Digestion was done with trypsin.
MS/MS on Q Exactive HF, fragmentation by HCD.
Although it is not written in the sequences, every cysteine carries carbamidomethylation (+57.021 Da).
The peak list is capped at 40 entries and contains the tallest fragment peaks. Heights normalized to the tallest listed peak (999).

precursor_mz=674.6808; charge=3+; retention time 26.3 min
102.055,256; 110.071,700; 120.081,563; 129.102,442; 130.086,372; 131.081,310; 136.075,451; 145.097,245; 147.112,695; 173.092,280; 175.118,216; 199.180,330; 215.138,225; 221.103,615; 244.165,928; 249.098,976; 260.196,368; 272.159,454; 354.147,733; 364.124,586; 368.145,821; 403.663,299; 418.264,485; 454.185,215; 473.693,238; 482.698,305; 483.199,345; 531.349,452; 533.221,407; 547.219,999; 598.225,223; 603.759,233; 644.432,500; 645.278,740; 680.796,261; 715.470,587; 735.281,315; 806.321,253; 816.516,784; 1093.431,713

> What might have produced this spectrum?
(pyro)-QHDFSHATGELTALLSAIK (firm, 99%)

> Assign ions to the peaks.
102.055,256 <immonium E>; 110.071,700 <immonium H>; 120.081,563 <immonium F>; 129.102,442 <y1-H2O>; 130.086,372 <y1-NH3>; 131.081,310 <none>; 136.075,451 <none>; 145.097,245 <AT-CO internal>; 147.112,695 <y1>; 173.092,280 <AT internal>; 175.118,216 <none>; 199.180,330 <none>; 215.138,225 <LT internal>; 221.103,615 <a2>; 244.165,928 <none>; 249.098,976 <b2>; 260.196,368 <y2>; 272.159,454 <LSA internal>; 354.147,733 <none>; 364.124,586 <b3>; 368.145,821 <b6++>; 403.663,299 <b7++>; 418.264,485 <y4>; 454.185,215 <b8++>; 473.693,238 <b9-H2O++>; 482.698,305 <b9++>; 483.199,345 <b9++ 13C>; 531.349,452 <y5>; 533.221,407 <none>; 547.219,999 <b10++>; 598.225,223 <b5>; 603.759,233 <b11++>; 644.432,500 <y6>; 645.278,740 <b12-H2O++>; 680.796,261 <b13-H2O++>; 715.470,587 <y7>; 735.281,315 <b6>; 806.321,253 <b7>; 816.516,784 <y8>; 1093.431,713 <b10>

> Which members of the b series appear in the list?
b2, b3, b5, b6, b7, b8, b9, b10 and b11.

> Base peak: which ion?
Ion: b10++. m/z: 547.219. Corresponds to the first 10 residues (QHDFSHATGE), charge 2+.